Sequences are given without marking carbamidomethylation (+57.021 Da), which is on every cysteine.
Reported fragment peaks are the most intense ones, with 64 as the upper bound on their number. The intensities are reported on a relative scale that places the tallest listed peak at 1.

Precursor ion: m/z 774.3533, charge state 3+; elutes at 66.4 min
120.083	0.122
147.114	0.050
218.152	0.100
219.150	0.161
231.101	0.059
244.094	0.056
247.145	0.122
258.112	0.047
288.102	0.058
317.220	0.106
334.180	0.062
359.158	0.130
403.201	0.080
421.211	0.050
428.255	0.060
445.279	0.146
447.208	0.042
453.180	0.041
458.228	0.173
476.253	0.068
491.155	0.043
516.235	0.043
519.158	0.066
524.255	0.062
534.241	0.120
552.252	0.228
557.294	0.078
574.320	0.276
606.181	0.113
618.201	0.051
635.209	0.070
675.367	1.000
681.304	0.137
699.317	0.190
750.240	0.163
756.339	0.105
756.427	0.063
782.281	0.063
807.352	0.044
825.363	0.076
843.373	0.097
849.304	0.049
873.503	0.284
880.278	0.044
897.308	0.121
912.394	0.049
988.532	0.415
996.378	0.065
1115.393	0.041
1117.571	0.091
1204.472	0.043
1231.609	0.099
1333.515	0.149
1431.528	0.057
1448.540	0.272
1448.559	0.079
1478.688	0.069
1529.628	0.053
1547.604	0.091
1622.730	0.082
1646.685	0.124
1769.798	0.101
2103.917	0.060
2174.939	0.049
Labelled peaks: y1 +K (147.114) | y2 +A (218.152) | y3 +V (317.220) | y4 +Q (445.279) | y5 +E (574.320) | y6 +T (675.367) | y8 +VV (873.503) | y9 +D (988.532) | y10 +E (1117.571) | y11 +N (1231.609) | y13 +SC (1478.688) | y15 +GS (1622.730) | y16 +F (1769.798) | b2 +VF (247.145) | b3 +S (334.180) | b4 +S (421.211) | b5 +M (552.252) | b6 +F (699.317) | b7 +G (756.339) | b8 +S (843.373) | b11 +SCN (1204.472) | b12 +E (1333.515) | b13 +D (1448.540) | b14 +V (1547.604) | b15 +V (1646.685) | b19 (2103.917) | b20 +A (2174.939) | y4-17 (428.255) | y5-17 (557.294) | y7-18 (756.427) | b4-18 (403.201) | b5-18 (534.241) | b6-18 (681.304) | b8-18 (825.363) | b9-18 (912.394) | b13-17 (1431.528) | b14-18 (1529.628) | a2 (219.150) | a5 (524.255) | int NE (244.094) | int TEQ (359.158) | int FSSM (453.180) | int VTEQ (458.228) | int SCNE (491.155) | imm F (120.083)
Peptide: VFSSMFGSSCNEDVVTEQVAK (confidence 99%)
Molecular formula: C98H153N25O36S2; Calculated mass: 2320.0351 Da; Share of listed intensity explained: 82%; Measured neutral mass: 2320.038 Da

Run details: Recorded for this sample: organism: Physcomitrella patens. Protease: trypsin. The peptides were measured on TripleTOF 5600.